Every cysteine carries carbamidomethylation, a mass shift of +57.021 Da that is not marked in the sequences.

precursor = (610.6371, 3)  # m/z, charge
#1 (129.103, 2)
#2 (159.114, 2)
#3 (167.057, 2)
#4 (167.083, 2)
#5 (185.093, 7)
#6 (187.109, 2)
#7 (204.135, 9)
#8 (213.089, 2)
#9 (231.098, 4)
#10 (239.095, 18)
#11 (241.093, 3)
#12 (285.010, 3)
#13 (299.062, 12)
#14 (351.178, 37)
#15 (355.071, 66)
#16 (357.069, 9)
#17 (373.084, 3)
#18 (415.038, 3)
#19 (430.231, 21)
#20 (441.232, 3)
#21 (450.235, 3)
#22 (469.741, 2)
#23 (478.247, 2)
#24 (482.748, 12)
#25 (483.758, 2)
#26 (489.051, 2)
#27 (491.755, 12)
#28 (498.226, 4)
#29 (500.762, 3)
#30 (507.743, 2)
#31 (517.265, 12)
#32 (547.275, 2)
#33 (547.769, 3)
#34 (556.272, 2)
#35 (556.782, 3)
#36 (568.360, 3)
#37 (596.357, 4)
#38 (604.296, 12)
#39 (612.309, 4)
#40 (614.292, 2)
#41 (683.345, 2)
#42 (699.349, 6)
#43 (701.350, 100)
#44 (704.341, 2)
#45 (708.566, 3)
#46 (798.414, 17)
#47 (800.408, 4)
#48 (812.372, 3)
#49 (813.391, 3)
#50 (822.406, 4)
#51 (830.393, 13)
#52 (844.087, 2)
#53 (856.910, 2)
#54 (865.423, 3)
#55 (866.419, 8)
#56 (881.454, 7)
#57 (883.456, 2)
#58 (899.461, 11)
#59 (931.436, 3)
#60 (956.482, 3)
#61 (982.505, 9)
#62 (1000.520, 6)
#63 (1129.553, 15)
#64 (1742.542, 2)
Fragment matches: 204.135 y2 +GK, 430.231 y4 +PE, 517.265 y5 +S, 604.296 y6 +S, 701.350 y7 +P, 351.178 y7(2+), 830.393 y8 +E, 931.436 y9 +T, 822.406 y16(2+), 187.109 b2 +VS, 596.357 b6, 798.414 b8 +SD, 899.461 b9 +T, 450.235 b9(2+), 1000.520 b10 +T, 500.762 b10(2+), 1129.553 b11 +E, 129.103 y1-H2O, 683.345 y7-H2O, 507.743 y10-H2O(2+), 813.391 y16-H2O(2+), 856.910 y17-H2O(2+), 881.454 b9-H2O, 441.232 b9-H2O(2+), 982.505 b10-H2O, 491.755 b10-H2O(2+), 556.272 b11-H2O(2+), 159.114 a2, 568.360 a6, 167.083 int. PS-H2O, 185.093 int. PS, 213.089 int. TE-H2O, 231.098 int. TE, 498.226 int. PSSPE
Top candidate: VSGRPVSDTTEPSSPEGK
Confidence: almost certain, 99%
Modified residues: none
Molecular formula: C75H124N22O31
Explained intensity: 64%
Backbone bonds with an ion: 10 of 17
Stretches of unproven order: V1-S2, G3-V6, S7-D8, P15-E16, G17-K18

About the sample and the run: The material is from Homo sapiens. Fragmentation by HCD.